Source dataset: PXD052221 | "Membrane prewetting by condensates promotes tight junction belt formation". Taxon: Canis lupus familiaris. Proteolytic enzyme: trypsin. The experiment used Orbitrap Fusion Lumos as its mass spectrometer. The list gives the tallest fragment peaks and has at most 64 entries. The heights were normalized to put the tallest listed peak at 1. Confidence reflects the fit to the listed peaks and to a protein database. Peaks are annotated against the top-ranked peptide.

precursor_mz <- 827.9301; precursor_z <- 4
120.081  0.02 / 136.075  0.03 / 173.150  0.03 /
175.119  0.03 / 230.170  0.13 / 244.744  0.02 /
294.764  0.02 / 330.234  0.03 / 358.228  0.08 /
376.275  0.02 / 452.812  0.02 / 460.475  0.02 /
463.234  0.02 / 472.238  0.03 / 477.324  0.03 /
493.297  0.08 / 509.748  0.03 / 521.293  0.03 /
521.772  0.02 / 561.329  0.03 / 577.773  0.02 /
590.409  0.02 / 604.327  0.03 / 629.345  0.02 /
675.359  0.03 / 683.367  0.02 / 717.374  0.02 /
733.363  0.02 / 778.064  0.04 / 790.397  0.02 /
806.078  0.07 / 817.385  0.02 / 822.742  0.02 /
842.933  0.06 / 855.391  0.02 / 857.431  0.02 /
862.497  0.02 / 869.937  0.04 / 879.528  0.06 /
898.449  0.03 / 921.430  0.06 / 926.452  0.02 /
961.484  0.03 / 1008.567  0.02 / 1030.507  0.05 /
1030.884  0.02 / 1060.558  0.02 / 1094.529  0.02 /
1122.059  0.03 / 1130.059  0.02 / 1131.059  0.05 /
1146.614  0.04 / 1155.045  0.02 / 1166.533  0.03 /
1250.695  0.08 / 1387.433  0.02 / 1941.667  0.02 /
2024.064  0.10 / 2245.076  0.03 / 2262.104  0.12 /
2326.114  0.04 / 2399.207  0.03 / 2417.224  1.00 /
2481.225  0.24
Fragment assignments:
376.275  y1+
477.324  y2+
590.409  y3+
2024.064  y15+
675.359  y15+++
717.374  b6+
921.430  b8+
857.431  b8-CH4SO+
120.081  Imm-F
230.170  tag ion
Shortlist:
#1 [TMT6plex]-GGQTGSM[Oxidation]GPPAVPPSFRPEDELEHLTK[TMT6plex], probability 0.60
#2 another sequence or form, probability 0.40
Observed mass: 3307.691 Da